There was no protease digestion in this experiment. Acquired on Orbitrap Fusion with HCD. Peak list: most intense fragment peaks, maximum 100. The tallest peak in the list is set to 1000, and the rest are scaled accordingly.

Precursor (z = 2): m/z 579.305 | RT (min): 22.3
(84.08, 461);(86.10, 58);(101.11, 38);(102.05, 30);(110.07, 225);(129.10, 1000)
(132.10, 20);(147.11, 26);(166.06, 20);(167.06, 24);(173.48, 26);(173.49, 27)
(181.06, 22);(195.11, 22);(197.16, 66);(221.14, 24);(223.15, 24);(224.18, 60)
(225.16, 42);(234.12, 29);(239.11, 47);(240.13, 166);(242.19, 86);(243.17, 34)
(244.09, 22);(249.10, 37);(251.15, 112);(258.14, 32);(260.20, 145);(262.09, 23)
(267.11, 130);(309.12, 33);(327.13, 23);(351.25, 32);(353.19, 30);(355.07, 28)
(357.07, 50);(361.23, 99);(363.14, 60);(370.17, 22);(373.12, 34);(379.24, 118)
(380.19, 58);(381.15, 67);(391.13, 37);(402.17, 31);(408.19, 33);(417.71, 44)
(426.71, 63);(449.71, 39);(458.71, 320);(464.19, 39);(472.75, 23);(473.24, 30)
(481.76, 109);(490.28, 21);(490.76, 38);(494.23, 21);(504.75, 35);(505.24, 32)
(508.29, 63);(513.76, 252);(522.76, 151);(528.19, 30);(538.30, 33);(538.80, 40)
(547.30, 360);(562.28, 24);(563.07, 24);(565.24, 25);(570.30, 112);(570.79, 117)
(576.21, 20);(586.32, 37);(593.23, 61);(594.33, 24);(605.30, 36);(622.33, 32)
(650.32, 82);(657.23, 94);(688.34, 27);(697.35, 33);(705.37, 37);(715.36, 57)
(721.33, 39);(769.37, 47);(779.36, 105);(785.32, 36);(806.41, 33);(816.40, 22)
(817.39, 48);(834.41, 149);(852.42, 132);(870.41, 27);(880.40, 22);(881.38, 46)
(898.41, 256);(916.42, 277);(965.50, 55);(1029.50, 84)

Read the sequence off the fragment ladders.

The precursor m/z of 579.305 at charge 2+ translates to a neutral mass of 1156.595 Da.

y series | from C-terminus | start H2O + H+ (19.018):
y1 132.10: +113.08 = L/I
y2 260.20: +128.10 = K
y 650.32: +390.12 = an unresolved gap
y 779.36: +129.04 = E
y 916.42: +137.06 = H
y 1029.50: +113.08 = L/I
What is left from the last y ion to MH+: 128.10 = K

b series, read from the N-terminus, beginning at a proton (1.007):
b2 242.19: +241.18 = perhaps K + L/I (order unknown)
b3 379.24: +137.05 = H
b4 508.29: +129.05 = E
b5 622.33: +114.04 = N
b6 769.37: +147.04 = M(+15.99)
b7 898.41: +129.04 = E
The gap from the last b ion to the whole peptide (MH+, less water) is 241.18, which corresponds to perhaps K + L/I (order unknown)

The peptide KLHENM[Oxidation]EKL is the match, with a theoretical mass of 1156.591 Da. Telling L from I takes more than these masses.

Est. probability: 99%
Peak annotations: 84.08 -> immonium K-NH3; 86.10 -> immonium L/I; 101.11 -> a1; 102.05 -> immonium E; 110.07 -> immonium H; 132.10 -> y1; 224.18 -> b2-H2O; 225.16 -> b2-NH3; 242.19 -> b2; 243.17 -> y2-NH3; 260.20 -> y2; 351.25 -> a3; 361.23 -> b3-H2O; 363.14 -> internal-HEN-H2O; 373.12 -> internal-ENM[Oxidation]-H2O; 379.24 -> b3; 380.19 -> internal-LHE; 381.15 -> internal-HEN; 391.13 -> internal-ENM[Oxidation]; 426.71 -> y7-CH4SO++; 449.71 -> b7++; 458.71 -> y7++; 490.28 -> b4-H2O; 494.23 -> internal-LHEN; 504.75 -> b8-H2O++; 505.24 -> b8-NH3++; 508.29 -> b4; 513.76 -> b8++; 528.19 -> internal-HENM[Oxidation]; 547.30 -> prec-CH4SO++; 570.30 -> prec-H2O++; 570.79 -> prec-NH3++; 586.32 -> y5-CH4SO; 594.33 -> a5; 605.30 -> b5-NH3; 622.33 -> b5; 650.32 -> y5; 705.37 -> b6-CH4SO; 715.36 -> y6-CH4SO; 769.37 -> b6; 779.36 -> y6; 834.41 -> b7-CH4SO; 852.42 -> y7-CH4SO; 870.41 -> a7; 880.40 -> b7-H2O; 881.38 -> b7-NH3; 898.41 -> b7; 916.42 -> y7; 965.50 -> y8-CH4SO; 1029.50 -> y8